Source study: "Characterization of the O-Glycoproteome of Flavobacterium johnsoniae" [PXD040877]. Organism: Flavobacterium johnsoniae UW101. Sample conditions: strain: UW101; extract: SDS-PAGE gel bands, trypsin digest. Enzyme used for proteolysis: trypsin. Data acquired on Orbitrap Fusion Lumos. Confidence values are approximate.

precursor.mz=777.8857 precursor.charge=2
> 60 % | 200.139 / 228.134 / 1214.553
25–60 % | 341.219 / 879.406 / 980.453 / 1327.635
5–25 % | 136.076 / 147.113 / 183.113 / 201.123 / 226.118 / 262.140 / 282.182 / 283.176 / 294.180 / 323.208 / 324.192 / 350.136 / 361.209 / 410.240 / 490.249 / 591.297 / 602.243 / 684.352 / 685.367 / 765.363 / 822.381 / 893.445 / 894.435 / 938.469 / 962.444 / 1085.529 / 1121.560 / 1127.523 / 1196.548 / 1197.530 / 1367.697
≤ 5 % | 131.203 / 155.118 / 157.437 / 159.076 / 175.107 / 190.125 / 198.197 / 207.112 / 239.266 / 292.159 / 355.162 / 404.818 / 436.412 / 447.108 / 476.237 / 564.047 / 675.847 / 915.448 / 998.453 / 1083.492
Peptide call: NLISFTGGSSTEVDK
Probability correct: 99%
Modifications: none
Calculated monoisotopic mass: 1553.7573 Da
Bond coverage: 12 of 14
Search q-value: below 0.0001
Source protein: Hypothetical lipoprotein (Fjoh_1698, A5FJ83)
Location: 272-286
Taxon: Flavobacterium johnsoniae
Peaks accounted for:
y1	147.113
y2	262.140
y3	361.209
y4	490.249
y5	591.297
y7	765.363
y8	822.381
y9	879.406
y10	980.453
y11	1127.523
y12	1214.553
y13	1327.635
b2	228.134
b3	341.219
y10-H2O	962.444
y12-H2O	1196.548
y12-NH3	1197.530
b3-H2O	323.208
b3-NH3	324.192
b4-H2O	410.240
a2	200.139
internal-TG	159.076
internal-IS-H2O	183.113
internal-IS	201.123